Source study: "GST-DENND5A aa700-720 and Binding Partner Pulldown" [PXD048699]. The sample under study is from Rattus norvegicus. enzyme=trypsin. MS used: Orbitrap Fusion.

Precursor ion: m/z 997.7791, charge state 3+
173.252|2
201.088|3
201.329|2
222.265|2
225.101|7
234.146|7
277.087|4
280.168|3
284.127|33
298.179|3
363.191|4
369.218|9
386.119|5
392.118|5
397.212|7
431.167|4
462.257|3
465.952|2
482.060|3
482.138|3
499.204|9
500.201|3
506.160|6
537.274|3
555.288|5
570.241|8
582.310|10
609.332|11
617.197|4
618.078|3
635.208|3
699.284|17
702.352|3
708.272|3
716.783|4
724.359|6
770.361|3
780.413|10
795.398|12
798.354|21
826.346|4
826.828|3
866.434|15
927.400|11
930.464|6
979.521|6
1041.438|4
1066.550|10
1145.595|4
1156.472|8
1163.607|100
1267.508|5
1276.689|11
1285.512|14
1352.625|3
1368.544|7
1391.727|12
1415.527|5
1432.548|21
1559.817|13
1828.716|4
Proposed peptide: SHC(cm)IAEVENDEM(ox)PADLPSLAADFVESK
P(correct): 50%
Runners-up: SHC(cm)LAEVENDEM(ox)PADLPSLAADFVESK (confidence 50%)
Mass alone cannot separate the I and L versions.
Precursor neutral mass: 2990.315 Da
Fragment matches for the first candidate:
m/z 201.088: AE internal
m/z 225.101: b2
m/z 234.146: y2
m/z 277.087: EM(ox) internal
m/z 280.168: LPS-18 internal
m/z 284.127: PAD internal
m/z 298.179: LPS internal
m/z 363.191: y3
m/z 369.218: PSLA internal
m/z 386.119: b3
m/z 392.118: DEM(ox) internal
m/z 397.212: PADL internal
m/z 431.167: M(ox)PAD internal
m/z 462.257: y4
m/z 499.204: b4
m/z 506.160: NDEM(ox) internal
m/z 570.241: b5
m/z 582.310: y11^2
m/z 609.332: y5
m/z 699.284: b6
m/z 708.272: b12-17^2
m/z 716.783: b12^2
m/z 724.359: y6
m/z 770.361: a7
m/z 780.413: y15^2
m/z 795.398: y7
m/z 798.354: b7
m/z 866.434: y8
m/z 927.400: b8
m/z 979.521: y9
m/z 1041.438: b9
m/z 1066.550: y10
m/z 1145.595: y11-18
m/z 1156.472: b10
m/z 1163.607: y11
m/z 1267.508: b11-18
m/z 1276.689: y12
m/z 1285.512: b11
m/z 1368.544: b12-64
m/z 1391.727: y13
m/z 1415.527: b12-17
m/z 1432.548: b12
m/z 1559.817: y15